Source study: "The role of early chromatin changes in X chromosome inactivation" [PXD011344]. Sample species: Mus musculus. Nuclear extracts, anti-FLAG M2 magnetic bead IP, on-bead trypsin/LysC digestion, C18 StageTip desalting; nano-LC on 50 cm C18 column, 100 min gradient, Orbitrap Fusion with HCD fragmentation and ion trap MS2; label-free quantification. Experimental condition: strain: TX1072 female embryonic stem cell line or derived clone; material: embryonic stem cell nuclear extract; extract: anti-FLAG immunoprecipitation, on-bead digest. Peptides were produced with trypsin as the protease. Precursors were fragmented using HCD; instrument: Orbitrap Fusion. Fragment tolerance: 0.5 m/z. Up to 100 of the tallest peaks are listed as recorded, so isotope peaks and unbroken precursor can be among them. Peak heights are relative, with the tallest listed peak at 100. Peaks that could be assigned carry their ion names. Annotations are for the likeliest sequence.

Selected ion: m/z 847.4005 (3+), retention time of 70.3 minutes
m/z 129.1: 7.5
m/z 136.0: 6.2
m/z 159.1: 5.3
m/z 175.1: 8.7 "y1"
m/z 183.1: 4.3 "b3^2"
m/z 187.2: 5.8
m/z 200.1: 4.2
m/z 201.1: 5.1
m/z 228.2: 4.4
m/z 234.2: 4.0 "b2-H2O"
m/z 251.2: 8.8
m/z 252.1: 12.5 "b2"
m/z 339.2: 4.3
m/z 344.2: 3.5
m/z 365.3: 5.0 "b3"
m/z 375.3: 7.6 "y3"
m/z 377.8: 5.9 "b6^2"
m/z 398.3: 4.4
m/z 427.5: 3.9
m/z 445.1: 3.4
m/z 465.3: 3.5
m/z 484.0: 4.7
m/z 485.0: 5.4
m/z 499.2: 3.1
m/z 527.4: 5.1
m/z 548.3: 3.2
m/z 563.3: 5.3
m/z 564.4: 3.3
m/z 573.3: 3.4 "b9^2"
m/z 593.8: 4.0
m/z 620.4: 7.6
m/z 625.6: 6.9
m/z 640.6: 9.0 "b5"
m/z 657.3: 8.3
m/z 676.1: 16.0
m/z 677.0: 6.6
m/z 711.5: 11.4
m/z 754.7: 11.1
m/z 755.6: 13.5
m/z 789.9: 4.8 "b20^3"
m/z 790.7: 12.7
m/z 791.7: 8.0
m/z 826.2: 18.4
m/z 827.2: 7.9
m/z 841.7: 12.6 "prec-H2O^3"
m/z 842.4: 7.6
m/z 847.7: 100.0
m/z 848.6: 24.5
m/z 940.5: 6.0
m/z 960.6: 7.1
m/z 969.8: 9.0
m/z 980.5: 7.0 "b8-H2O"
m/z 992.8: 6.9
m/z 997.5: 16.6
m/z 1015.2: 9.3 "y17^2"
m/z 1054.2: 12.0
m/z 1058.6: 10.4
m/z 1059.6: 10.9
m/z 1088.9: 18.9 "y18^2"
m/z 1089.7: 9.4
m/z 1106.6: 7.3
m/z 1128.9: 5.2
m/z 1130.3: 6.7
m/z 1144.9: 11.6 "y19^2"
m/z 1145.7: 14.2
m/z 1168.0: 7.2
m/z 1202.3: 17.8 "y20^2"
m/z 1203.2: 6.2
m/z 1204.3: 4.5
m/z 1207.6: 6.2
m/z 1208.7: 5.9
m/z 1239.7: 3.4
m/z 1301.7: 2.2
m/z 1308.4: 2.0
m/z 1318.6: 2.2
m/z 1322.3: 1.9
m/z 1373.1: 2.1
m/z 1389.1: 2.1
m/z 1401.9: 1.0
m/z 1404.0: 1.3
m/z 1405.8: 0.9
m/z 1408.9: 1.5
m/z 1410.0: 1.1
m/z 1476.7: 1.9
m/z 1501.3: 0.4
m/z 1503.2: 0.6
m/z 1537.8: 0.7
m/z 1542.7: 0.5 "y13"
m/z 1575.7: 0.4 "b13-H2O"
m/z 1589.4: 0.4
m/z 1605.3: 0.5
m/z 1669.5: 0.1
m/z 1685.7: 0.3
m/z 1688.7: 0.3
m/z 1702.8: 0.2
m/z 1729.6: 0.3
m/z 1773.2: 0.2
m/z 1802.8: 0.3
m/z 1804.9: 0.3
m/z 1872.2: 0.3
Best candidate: HNIFQNDEFDVFSRDSVDLSR
Posterior probability: 99%
Not ruled out: none in contention
Chemical formula: C110H162N32O38
Theoretical neutral mass: 2539.1728 Da
Bonds covered: 10 of 20
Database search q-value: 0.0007
Source protein: Activating signal cointegrator 1 complex subunit 2 (Ascc2, Q91WR3)
Residues: 535-555
Taxon: Mus musculus
Residues the ladder does not order: D7-E8, D10-D18, L19-S20